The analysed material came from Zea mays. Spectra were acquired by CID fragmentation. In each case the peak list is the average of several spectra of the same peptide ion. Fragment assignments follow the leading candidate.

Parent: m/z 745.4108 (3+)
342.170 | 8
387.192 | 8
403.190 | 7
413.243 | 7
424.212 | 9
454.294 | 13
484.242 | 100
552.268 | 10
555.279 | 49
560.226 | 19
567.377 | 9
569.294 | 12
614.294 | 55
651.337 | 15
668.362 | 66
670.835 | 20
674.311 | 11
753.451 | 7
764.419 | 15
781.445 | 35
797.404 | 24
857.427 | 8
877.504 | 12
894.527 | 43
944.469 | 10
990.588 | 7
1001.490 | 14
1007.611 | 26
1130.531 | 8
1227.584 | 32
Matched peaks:
  387.19 y3
  484.24 y4
  555.28 y5
  797.40 y7
  944.47 y8
  1001.49 y9
  1130.53 y10
  1227.58 y11
  614.29 y11++
  670.84 y12++
  342.17 b4
  569.29 b7
  668.36 b8
  781.45 b9
  894.53 b10
  1007.61 b11
  424.21 b5-NH3
  552.27 b7-NH3
  651.34 b8-NH3
  764.42 b9-NH3
  877.50 b10-NH3
  990.59 b11-NH3
  753.45 a9
  560.23 internal PEGFE
Top hit: GGLNVGAVLILPEGFELAPPDR
Conf.: secure, 99%
PTMs: none | Matched intensity: 92% | Backbone bonds with an ion: 13 of 21 | Protein match: Cytochrome f (petA, P46617) | Species: Zea mays | Order taken from the database: G1-N4, V5-A7, E16-L17, P20-R22